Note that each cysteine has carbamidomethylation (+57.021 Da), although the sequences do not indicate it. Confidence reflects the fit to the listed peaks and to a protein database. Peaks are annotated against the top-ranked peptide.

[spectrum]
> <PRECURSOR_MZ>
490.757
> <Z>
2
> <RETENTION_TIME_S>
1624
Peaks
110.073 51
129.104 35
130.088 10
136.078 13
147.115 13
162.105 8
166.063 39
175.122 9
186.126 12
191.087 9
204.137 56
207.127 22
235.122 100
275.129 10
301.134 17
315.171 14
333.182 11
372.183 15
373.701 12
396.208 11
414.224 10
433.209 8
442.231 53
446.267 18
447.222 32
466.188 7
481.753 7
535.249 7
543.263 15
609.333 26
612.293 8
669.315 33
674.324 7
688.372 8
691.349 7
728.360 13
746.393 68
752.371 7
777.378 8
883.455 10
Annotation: Imm-H at 110.073 | y1-H2O at 129.104 | y1-NH3 at 130.088 | Imm-Y at 136.078 | y1 at 147.115 | y2-H2O at 186.126 | y2 at 204.137 | a2 at 207.127 | b2 at 235.122 | int HH at 275.129 | int HY at 301.134 | y3-H2O at 315.171 | y3 at 333.182 | b3 at 372.183 | y6++ at 373.701 | y7++ at 442.231 | y4 at 446.267 | precursor-H2O++ at 481.753 | b4 at 535.249 | int HYLE at 543.263 | y5 at 609.333 | y6 at 746.393 | b6 at 777.378 | y7 at 883.455
Ranking: {"PHHYLEGK": "confident"}
PTMs: none
Molecular formula: C45H65N13O12
Theoretical neutral mass: 979.4876 Da
Explained intensity: 74%
Cleavages seen: 7 of 7
Neutral mass: 979.499 Da
Peptide ends: one end was not made by the enzyme

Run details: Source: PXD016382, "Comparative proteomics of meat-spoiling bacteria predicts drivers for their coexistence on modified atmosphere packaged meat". Experimental condition: material: bacterial cells; medium: meat simulation medium; time: exponential growth phase. The proteins were cleaved with trypsin. How were the spectra acquired? On Q Exactive HF-X, using HCD.